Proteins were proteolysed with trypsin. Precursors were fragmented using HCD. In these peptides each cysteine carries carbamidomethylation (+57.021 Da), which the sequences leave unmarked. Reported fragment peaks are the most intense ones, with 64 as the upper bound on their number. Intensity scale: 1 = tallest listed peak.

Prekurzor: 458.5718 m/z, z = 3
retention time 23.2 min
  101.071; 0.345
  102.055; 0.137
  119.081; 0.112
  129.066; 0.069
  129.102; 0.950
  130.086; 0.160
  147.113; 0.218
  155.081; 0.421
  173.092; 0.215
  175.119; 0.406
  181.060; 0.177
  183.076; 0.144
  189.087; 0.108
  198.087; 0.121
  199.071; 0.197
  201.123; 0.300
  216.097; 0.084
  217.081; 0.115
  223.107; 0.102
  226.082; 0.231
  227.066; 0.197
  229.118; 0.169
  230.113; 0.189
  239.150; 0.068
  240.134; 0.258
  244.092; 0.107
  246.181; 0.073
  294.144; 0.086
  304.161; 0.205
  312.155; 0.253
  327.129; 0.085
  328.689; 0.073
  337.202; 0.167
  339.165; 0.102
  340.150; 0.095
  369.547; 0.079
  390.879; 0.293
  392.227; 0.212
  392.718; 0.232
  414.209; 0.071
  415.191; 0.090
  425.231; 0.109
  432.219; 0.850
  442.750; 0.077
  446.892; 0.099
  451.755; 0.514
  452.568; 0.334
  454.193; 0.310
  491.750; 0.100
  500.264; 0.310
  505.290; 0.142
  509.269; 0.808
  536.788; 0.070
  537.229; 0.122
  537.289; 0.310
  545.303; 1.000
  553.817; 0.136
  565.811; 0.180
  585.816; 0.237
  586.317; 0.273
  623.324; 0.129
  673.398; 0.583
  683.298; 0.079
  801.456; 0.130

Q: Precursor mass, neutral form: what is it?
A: Applying (m/z − 1.00728) × 3 yields 1372.694 Da.

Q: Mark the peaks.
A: y1 +R (175.119), y2 +E (304.161), y3 +Q (432.219), y4 +I (545.303), y5 +K (673.398), y5(2+) (337.202), y6 +Q (801.456), y7(2+) +T (451.755), y8(2+) +D (509.269), y9(2+) +I (565.811), y10(2+) +D (623.324), b2 +QD (244.092), y3-H2O (414.209), y3-NH3 (415.191), y5-NH3(2+) (328.689), y6-H2O(2+) (392.227), y6-NH3(2+) (392.718), y7-H2O(2+) (442.750), y8-H2O(2+) (500.264), b2-H2O (226.082), b2-NH3 (227.066), b3-H2O (339.165), b3-NH3 (340.150), b4-H2O (454.193), b6-H2O (683.298), a1 (101.071), a2 (216.097), precursor-H2O(3+) (452.568), internal-DT-CO (189.087), internal-DT-H2O (199.071), internal-DI-CO (201.123), internal-DT (217.081), internal-DI (229.118), internal-TQ (230.113), immonium E (102.055)

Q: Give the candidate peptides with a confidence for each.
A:
* QDIDTQKIQER (prob. 99%)

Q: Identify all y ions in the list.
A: y1, y2, y3, y4, y5, y6, y7, y8, y9 and y10.

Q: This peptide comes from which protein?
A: DNA repair protein RAD50 (RAD50, Q92878), residues 1006 to 1016.

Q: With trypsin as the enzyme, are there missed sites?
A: No cut occurred after K7, so the count is 1.